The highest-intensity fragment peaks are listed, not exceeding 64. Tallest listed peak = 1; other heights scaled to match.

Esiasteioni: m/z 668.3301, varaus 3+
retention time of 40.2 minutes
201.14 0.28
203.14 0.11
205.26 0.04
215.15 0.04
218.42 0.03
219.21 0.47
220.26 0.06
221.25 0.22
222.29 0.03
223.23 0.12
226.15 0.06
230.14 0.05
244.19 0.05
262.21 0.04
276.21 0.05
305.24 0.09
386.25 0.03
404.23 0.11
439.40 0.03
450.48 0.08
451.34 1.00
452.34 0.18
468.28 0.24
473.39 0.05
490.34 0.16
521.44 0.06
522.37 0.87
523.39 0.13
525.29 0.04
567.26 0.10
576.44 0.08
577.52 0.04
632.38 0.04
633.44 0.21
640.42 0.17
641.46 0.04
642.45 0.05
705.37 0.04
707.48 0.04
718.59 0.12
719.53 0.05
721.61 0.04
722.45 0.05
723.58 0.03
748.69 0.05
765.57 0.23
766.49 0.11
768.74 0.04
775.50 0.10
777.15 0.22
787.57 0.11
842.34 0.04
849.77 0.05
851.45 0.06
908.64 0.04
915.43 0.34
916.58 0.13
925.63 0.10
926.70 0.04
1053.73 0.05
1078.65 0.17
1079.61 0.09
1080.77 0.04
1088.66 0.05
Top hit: [iTRAQ8plex]-YGDFQYC[Carbamidomethyl]DQAK[iTRAQ8plex]
Estimated confidence: secure, 99%
Precursor mass error: -1.6 ppm
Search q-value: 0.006
Protein: E3 ubiquitin-protein ligase (Ubr2, D5MTH0)
Location: 274-284
Order taken from the database: D8-Q9
Assigned peaks:
201.14 0.28 none
203.14 0.11 none
205.26 0.04 none
215.15 0.04 none
218.42 0.03 none
219.21 0.47 none
220.26 0.06 none
221.25 0.22 none
222.29 0.03 none
223.23 0.12 none
226.15 0.06 none
230.14 0.05 none
244.19 0.05 none
262.21 0.04 none
276.21 0.05 none
305.24 0.09 none
386.25 0.03 none
404.23 0.11 none
439.40 0.03 none
450.48 0.08 none
451.34 1.00 y1
452.34 0.18 y1 M+1
468.28 0.24 b1
473.39 0.05 none
490.34 0.16 none
521.44 0.06 none
522.37 0.87 y2
523.39 0.13 y2 M+1
525.29 0.04 b2
567.26 0.10 none
576.44 0.08 none
577.52 0.04 none
632.38 0.04 none
633.44 0.21 y3-NH3
640.42 0.17 b3
641.46 0.04 b3 M+1
642.45 0.05 none
705.37 0.04 none
707.48 0.04 none
718.59 0.12 none
719.53 0.05 none
721.61 0.04 none
722.45 0.05 none
723.58 0.03 none
748.69 0.05 none
765.57 0.23 y4
766.49 0.11 y4 M+1
768.74 0.04 none
775.50 0.10 none
777.15 0.22 b10²⁺
787.57 0.11 b4
842.34 0.04 none
849.77 0.05 none
851.45 0.06 none
908.64 0.04 none
915.43 0.34 b5
916.58 0.13 b5 M+1
925.63 0.10 y5
926.70 0.04 y5 M+1
1053.73 0.05 none
1078.65 0.17 b6
1079.61 0.09 b6 M+1
1080.77 0.04 none
1088.66 0.05 y6

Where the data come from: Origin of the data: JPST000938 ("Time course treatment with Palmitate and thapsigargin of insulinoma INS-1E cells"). Sample organism: Rattus rattus. Sample details: material: INS-1E insulinoma cells; strain: INS-1E. The digest was prepared with trypsin. The measurements used LTQ Orbitrap Velos as the mass spectrometer and CID for fragmentation. The fragment scans are low resolution (about ±0.5 m/z).